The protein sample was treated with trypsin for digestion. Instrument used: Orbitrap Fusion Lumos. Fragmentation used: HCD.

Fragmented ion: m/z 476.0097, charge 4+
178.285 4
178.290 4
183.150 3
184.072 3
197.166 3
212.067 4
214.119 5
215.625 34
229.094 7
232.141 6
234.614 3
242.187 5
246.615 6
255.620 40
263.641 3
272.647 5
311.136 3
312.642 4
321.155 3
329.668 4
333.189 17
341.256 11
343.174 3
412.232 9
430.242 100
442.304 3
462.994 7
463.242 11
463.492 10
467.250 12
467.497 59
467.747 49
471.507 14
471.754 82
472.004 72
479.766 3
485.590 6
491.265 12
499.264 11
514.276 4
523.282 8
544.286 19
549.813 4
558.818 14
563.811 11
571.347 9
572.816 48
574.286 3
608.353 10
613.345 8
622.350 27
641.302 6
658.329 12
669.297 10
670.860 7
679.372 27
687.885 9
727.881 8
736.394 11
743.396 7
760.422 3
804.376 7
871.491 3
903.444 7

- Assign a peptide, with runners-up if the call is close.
  KIVTEGDKSSVVNNPTGR
Reliability: 0.99
Could also be: nothing close

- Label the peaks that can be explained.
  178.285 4 unknown
178.290 4 unknown
183.150 3 unknown
184.072 3 unknown
197.166 3 unknown
212.067 4 unknown
214.119 5 internal-VN
215.625 34 y4 2+
229.094 7 internal-NN
232.141 6 y2
234.614 3 unknown
242.187 5 b2
246.615 6 unknown
255.620 40 unknown
263.641 3 y5-H2O 2+
272.647 5 y5 2+
311.136 3 unknown
312.642 4 unknown
321.155 3 y6-NH3 2+
329.668 4 y6 2+
333.189 17 y3
341.256 11 b3
343.174 3 unknown
412.232 9 y4-H2O
430.242 100 y4
442.304 3 b4
462.994 7 unknown
463.242 11 unknown
463.492 10 unknown
467.250 12 unknown
467.497 59 unknown
467.747 49 unknown
471.507 14 precursor-H2O 4+
471.754 82 precursor-NH3 4+
472.004 72 precursor-NH3 4+ M+1
479.766 3 b9 2+
485.590 6 unknown
491.265 12 b14 3+
499.264 11 unknown
514.276 4 b10-H2O 2+
523.282 8 b10 2+
544.286 19 y5
549.813 4 unknown
558.818 14 unknown
563.811 11 b11-H2O 2+
571.347 9 b5
572.816 48 b11 2+
574.286 3 unknown
608.353 10 unknown
613.345 8 b12-H2O 2+
622.350 27 b12 2+
641.302 6 y6-NH3
658.329 12 y6
669.297 10 unknown
670.860 7 b13-NH3 2+
679.372 27 b13 2+
687.885 9 unknown
727.881 8 b14-NH3 2+
736.394 11 b14 2+
743.396 7 b7
760.422 3 unknown
804.376 7 unknown
871.491 3 b8
903.444 7 unknown